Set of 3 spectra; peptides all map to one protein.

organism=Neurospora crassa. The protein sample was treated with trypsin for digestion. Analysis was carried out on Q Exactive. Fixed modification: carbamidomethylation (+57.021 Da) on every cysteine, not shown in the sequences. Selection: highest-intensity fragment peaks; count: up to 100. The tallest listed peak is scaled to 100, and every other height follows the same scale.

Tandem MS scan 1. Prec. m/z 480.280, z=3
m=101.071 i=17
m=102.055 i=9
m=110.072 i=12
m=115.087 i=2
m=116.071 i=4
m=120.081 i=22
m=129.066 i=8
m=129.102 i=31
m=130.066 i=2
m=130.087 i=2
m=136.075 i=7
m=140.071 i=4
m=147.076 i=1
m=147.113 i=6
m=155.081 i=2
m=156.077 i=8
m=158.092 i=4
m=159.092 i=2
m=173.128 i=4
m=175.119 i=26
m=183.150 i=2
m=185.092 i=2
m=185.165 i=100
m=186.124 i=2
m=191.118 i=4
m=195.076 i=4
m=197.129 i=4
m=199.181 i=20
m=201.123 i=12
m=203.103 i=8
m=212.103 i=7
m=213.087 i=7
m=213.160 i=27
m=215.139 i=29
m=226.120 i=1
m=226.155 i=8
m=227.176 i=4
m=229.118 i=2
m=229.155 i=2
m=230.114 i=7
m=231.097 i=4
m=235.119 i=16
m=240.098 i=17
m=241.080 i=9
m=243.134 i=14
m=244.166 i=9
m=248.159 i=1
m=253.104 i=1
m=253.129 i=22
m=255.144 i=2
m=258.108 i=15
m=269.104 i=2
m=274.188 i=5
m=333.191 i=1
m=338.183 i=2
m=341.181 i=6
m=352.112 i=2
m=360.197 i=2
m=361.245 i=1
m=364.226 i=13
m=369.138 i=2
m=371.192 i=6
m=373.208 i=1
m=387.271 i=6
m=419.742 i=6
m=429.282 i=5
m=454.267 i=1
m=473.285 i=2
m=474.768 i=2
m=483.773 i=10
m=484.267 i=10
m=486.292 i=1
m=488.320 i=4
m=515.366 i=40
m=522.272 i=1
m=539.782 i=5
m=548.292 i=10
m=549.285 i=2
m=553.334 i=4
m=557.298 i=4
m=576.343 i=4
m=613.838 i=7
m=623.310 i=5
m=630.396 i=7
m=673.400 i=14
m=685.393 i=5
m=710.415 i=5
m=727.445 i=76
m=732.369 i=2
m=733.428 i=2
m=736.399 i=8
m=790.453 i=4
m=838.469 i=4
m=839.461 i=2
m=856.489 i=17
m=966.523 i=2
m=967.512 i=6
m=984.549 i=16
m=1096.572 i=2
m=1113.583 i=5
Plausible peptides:
- LVLEQEPDKLVR (near certain)
Interpreted peaks: 175.119: y1; 274.188: y2; 387.271: y3; 515.366: y4; 630.396: y5; 727.445: y6; 364.226: y6++; 856.489: y7; 984.549: y8; 1113.583: y9; 557.298: y9++; 613.838: y10++; 213.160: b2; 158.092: y1-NH3; 710.415: y6-NH3; 839.461: y7-NH3; 419.742: y7-H2O++; 967.512: y8-NH3; 483.773: y8-H2O++; 484.267: y8-NH3++; 1096.572: y9-NH3; 548.292: y9-H2O++; 185.165: a2; 185.092: int PD-CO; 213.087: int PD; 215.139: int LE-CO; 230.114: int EQ-CO; 240.098: int EQ-H2O; 243.134: int LE; 258.108: int EQ; 341.181: int PDK; 371.192: int LEQ; 454.267: int PDKL; 553.334: int PDKLV; 101.071: immonium Q; 102.055: immonium E

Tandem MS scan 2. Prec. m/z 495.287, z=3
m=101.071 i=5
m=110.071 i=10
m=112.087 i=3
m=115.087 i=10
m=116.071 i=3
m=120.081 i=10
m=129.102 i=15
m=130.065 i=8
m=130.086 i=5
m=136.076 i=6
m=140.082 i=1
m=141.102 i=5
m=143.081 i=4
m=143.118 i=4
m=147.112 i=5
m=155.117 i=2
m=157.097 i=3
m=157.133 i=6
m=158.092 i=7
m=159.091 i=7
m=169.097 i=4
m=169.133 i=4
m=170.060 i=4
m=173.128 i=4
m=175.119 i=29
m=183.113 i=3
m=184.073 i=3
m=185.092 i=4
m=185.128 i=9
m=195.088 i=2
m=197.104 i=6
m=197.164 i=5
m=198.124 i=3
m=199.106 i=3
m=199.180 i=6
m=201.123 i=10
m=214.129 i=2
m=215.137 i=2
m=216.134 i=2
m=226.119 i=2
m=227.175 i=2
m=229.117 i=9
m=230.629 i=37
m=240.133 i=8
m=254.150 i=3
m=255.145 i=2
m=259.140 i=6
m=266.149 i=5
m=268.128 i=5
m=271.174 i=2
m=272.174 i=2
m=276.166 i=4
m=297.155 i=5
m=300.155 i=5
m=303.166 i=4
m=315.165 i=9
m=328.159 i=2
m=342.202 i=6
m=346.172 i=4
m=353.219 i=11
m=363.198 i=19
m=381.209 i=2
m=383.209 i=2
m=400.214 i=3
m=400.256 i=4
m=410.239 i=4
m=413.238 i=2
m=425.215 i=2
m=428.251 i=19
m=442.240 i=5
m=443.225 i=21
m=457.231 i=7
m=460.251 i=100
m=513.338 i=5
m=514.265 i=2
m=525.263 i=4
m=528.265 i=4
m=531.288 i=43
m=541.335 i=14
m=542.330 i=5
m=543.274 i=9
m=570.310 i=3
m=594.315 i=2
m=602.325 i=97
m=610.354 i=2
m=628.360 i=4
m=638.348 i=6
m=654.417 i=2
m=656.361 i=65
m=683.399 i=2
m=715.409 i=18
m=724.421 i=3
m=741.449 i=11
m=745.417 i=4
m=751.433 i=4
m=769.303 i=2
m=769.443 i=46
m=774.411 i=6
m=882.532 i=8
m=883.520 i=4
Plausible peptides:
- KADIIDILAAPSTR (near certain)
Interpreted peaks: 175.119: y1; 276.166: y2; 363.198: y3; 460.251: y4; 230.629: y4++; 531.288: y5; 266.149: y5++; 602.325: y6; 715.409: y7; 315.165: b3; 428.251: b4; 541.335: b5; 271.174: b5++; 656.361: b6; 769.443: b7; 882.532: b8; 158.092: y1-NH3; 259.140: y2-NH3; 346.172: y3-NH3; 442.240: y4-H2O; 443.225: y4-NH3; 514.265: y5-NH3; 183.113: b2-NH3; 297.155: b3-H2O; 410.239: b4-H2O; 638.348: b6-H2O; 751.433: b7-H2O; 400.256: a4; 513.338: a5; 741.449: a7; 115.087: int AA-CO; 141.102: int AP-CO; 143.081: int AA; 157.097: int PS-CO; 157.133: int LA-CO; 169.097: int AP; 185.092: int PS; 185.128: int LA; 199.180: int II-CO; 201.123: int DI-CO; 227.175: int II; 229.117: int DI; 240.133: int AAP; 300.155: int ADI; 342.202: int DII; 353.219: int LAAP; 413.238: int ADII; 457.231: int DIID; 112.087: immonium R-NH3

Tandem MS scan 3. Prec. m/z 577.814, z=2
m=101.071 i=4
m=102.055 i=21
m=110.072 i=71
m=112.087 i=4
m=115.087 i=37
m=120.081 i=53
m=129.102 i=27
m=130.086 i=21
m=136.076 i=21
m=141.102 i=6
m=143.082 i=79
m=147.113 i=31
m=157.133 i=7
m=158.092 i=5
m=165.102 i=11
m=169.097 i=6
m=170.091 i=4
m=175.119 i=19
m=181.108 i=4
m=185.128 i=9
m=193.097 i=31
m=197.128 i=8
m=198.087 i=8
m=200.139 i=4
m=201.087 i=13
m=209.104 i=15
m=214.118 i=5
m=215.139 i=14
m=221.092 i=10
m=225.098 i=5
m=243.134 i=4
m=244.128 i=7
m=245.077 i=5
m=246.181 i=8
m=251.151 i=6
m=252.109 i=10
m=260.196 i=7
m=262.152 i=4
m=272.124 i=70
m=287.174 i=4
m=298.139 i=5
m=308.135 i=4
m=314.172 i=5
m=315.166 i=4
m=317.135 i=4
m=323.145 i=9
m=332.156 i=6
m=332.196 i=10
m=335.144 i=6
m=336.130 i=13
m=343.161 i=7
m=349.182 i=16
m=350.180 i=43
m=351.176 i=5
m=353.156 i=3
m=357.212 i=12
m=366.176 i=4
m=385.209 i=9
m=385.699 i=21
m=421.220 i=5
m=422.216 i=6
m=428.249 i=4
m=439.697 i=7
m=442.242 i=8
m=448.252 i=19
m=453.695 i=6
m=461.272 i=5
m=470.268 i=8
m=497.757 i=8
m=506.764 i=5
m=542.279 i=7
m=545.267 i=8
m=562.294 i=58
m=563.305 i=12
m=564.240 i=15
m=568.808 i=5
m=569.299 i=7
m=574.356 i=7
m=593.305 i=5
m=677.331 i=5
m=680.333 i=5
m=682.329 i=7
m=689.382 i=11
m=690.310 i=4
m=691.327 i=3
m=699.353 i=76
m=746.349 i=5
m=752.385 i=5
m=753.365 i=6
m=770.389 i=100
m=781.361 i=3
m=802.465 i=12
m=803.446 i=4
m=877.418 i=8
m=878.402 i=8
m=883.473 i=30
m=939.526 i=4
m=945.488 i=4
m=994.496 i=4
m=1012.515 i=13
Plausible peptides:
- QSHLDLSNIK (near certain)
Interpreted peaks: 147.113: y1; 260.196: y2; 461.272: y4; 574.356: y5; 689.382: y6; 802.465: y7; 939.526: y8; 470.268: y8++; 353.156: b3; 129.102: y1-H2O; 130.086: y1-NH3; 357.212: y3-NH3; 198.087: b2-H2O; 335.144: b3-H2O; 336.130: b3-NH3; 564.240: b5-NH3; 677.331: b6-NH3; 877.418: b8-H2O; 878.402: b8-NH3; 101.071: a1; 568.808: precursor-H2O++; 569.299: precursor-NH3++; 315.166: int LSN; 366.176: int HLD; 428.249: int LSNI; 110.072: immonium H

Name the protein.
Pyruvate dehydrogenase X component (NCU00050, Q7RWS2).

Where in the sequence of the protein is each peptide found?
QSHLDLSNIK (229-238), KADIIDILAAPSTR (358-371), LVLEQEPDKLVR (414-425).

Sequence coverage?
In residues: 36 of 426, or 8%.